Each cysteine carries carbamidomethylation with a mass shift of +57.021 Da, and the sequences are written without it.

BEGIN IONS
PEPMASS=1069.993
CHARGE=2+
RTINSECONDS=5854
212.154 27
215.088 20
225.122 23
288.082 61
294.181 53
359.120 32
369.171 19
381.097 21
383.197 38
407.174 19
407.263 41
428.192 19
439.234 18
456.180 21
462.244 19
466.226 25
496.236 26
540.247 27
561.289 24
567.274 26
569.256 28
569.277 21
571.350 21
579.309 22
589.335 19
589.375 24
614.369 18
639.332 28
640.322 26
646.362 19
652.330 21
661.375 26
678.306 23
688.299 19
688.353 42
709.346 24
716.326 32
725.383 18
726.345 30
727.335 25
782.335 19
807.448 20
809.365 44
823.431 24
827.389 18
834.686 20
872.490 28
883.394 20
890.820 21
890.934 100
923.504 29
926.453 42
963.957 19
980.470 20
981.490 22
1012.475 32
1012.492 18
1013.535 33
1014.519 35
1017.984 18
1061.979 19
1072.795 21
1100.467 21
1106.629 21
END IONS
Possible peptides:
1) DGDAPIFAMADYGLTGDLFK with a sodium ion in place of a proton (+21.982 Da); the site is not settled, probability 0.90
Ion assignments: 288.082 is b3 | 294.181 is y2 | 359.120 is b4 | 407.263 is y3 | 569.256 is b6 | 579.309 is y5 | 716.326 is b7 | 890.934 is y16²⁺ | 926.453 is y17²⁺ | 1012.475 is y19²⁺ | 1013.535 is y9

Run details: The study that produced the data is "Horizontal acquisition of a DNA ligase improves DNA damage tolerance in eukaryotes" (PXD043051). Derived from Adineta vaga. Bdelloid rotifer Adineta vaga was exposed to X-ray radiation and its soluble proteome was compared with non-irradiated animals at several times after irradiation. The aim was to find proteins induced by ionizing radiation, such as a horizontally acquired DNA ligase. Conditions of this sample: material: whole animal soluble protein extract. The protein sample was treated with trypsin for digestion. MS/MS acquired on timsTOF Pro.